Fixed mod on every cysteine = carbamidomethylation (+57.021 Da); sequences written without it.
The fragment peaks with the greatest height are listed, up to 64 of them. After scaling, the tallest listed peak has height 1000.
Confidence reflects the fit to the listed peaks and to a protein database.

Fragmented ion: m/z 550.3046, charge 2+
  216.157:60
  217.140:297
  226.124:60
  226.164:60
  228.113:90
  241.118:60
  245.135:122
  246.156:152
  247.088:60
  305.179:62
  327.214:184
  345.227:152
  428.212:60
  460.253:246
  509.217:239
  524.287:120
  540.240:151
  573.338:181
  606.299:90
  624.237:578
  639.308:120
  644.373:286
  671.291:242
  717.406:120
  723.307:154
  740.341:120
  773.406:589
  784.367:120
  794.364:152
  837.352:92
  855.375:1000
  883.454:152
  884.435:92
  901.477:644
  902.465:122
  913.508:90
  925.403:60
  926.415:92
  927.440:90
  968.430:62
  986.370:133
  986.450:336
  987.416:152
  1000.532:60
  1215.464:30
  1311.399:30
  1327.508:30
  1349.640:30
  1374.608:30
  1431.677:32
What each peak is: y2 (246.156) | y3 (345.227) | y4 (460.253) | y5 (573.338) | y6 (644.373) | y8 (901.477) | y9 (1000.532) | y3-H2O (327.214) | y8-H2O (883.454) | VQEA internal (428.212)
Hits:
1. VVQEALDVAR, high
Mass error: -7.9 ppm
Matched intensity: 26%
Measured neutral mass: 1098.595 Da

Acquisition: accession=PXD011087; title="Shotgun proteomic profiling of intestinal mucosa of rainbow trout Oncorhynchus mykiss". Sample species: Oncorhynchus mykiss. Sample conditions: material: posterior intestinal mucosa; treatment: mock exposure (sterile tryptic soya broth); time: 3 days post exposure; extract: FASP tryptic digest. Peptides were produced with trypsin as the protease. Instrument used: TripleTOF 5600.